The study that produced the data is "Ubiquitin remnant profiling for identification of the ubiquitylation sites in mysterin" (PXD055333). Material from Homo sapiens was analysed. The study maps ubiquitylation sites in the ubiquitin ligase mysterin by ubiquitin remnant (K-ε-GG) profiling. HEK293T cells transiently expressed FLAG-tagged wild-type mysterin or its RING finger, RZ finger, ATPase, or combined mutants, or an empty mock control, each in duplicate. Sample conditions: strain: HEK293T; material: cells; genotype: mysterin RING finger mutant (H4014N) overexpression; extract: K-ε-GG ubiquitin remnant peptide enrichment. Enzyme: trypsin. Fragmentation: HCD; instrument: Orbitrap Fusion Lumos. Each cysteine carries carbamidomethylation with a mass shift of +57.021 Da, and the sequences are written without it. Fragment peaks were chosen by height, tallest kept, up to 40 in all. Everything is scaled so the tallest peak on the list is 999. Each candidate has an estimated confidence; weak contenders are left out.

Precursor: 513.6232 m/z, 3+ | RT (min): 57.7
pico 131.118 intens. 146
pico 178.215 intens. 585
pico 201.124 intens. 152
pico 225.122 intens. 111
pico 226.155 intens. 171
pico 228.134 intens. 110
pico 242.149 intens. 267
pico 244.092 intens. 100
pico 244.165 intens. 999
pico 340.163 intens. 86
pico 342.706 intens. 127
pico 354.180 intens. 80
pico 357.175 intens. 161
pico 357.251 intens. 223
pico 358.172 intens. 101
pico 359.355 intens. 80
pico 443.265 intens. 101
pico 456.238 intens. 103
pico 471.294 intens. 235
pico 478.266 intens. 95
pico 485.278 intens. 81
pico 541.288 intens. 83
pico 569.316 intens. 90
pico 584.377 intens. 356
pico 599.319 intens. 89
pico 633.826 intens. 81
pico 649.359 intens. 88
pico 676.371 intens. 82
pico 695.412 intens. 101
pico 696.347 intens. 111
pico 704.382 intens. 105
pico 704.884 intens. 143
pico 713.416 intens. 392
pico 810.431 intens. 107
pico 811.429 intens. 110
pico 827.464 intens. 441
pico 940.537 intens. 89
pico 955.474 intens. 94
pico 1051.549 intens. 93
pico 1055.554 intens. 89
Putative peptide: IQK[GG]DINELNLPK, probability 0.99
Mods: a diglycine remnant of ubiquitin on K3; Elemental formula: C67H115N19O22; Monoisotopic mass: 1537.8464 Da; Precursor mass error: +0.9 ppm; Matched intensity: 70%; Protein match: NEDD8-conjugating enzyme Ubc12 (UBE2M, P61081); Position in protein: 34-45; Neutral mass: 1537.848 Da; Residues the ladder does not order: I1-Q2, P11-K12
Matched peaks:
b2-NH3: 225.122
y2-H2O: 226.155
internal-IN: 228.134
b2: 242.149
internal-NE: 244.092
y2: 244.165
internal-INE: 357.175
y3: 357.251
internal-K[GG]D: 358.172
y4: 471.294
y5: 584.377
b4: 599.319
y10^2: 649.359
y6-H2O: 695.412
y11-H2O^2: 704.382
y11-NH3^2: 704.884
y6: 713.416
y7-NH3: 810.431
y7-NH3 iso1: 811.429
y7: 827.464
y8: 940.537
b7: 955.474
b8-NH3: 1051.549
y9: 1055.554